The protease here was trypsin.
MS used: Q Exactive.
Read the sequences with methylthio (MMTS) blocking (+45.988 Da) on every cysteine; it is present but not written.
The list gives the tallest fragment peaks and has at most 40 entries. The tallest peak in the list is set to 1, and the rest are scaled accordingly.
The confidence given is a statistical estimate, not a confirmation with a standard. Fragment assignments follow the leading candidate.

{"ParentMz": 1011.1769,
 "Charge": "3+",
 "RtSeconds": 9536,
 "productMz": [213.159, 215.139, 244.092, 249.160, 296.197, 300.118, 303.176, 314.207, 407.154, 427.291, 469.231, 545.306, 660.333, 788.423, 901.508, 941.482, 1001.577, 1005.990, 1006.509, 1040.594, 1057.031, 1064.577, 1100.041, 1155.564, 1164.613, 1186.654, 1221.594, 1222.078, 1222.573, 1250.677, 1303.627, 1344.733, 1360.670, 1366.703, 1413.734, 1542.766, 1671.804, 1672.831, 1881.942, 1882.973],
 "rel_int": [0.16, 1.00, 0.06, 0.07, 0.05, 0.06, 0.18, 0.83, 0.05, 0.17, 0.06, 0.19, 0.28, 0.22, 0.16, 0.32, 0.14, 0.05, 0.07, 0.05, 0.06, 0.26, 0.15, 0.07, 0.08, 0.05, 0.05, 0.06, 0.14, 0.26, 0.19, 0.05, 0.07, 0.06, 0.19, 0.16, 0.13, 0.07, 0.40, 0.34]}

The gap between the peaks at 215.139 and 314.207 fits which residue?
Observed 99.068, residue mass 99.068, matched to valine (V).

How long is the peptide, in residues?
25 residues.

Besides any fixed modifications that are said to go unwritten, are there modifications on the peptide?
No, nothing to report.

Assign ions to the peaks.
213.159: internal LV
215.139: b2
244.092: internal DQ
296.197: b3-H2O
303.176: y2
314.207: b3
407.154: internal YDQ
427.291: b4
469.231: internal EPLE
545.306: y4
660.333: y5
788.423: y6
901.508: y7
941.482: y15²⁺
1005.990: y16²⁺
1064.577: y8
1100.041: y18²⁺
1155.564: y19-NH3²⁺
1221.594: y20²⁺
1250.677: y10
1413.734: y11
1542.766: y12
1671.804: y13
1881.942: y15

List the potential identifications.
- TLVLYDQSTEPLEEYSVYLKDLEQR, 0.99

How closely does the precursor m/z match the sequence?
theoretical_mz=1011.1764; error=+0.5 ppm.

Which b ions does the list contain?
b2, b3 and b4.

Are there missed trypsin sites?
Missed sites: 1, after K20.

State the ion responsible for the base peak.
The m/z 215.139 peak is b2, meaning the first 2 residues (TL), charge 1+.